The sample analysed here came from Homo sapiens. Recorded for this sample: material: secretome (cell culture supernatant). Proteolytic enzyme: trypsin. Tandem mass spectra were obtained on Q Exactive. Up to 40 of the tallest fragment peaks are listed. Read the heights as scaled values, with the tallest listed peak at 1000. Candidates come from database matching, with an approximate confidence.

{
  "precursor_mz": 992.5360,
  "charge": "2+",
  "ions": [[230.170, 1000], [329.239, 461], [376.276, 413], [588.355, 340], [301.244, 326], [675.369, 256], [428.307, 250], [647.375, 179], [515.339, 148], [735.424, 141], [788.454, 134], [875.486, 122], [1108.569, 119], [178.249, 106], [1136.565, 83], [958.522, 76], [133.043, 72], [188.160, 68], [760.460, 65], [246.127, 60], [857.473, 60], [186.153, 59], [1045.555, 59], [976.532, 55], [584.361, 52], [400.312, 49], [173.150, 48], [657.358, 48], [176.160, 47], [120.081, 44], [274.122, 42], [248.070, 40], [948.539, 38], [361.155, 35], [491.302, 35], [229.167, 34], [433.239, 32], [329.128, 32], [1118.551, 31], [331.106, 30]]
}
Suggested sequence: [TMT6plex]-VVSC[Carbamidomethyl]LSTC[Carbamidomethyl]IFPDK[TMT6plex] (0.99)
Chemical formula: C82[13C]8H148N18[15N]2O25S2; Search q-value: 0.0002; Source protein: GDP-L-fucose synthase (GFUS, Q13630); Position in protein: 109-121; Species: Homo sapiens; Observed mass: 1983.057 Da
Annotation:
- 120.08: immonium F
- 133.04: immonium C(cam)
- 230.17: intact tag
- 246.13: int C[Carbamidomethyl]L-CO
- 248.07: int SC[Carbamidomethyl]
- 274.12: int C[Carbamidomethyl]L
- 301.24: a1+
- 329.24: b1+
- 361.16: int SC[Carbamidomethyl]L
- 376.28: y1+
- 400.31: a2+
- 428.31: b2+
- 491.30: y2+
- 515.34: b3+
- 588.36: y3+
- 647.38: a4+
- 657.36: b4-H2O+
- 675.37: b4+
- 735.42: y4+
- 760.46: a5+
- 788.45: b5+
- 857.47: b6-H2O+
- 875.49: b6+
- 948.54: a7+
- 958.52: b7-H2O+
- 976.53: b7+
- 1108.57: a8+
- 1118.55: b8-H2O+
- 1136.57: b8+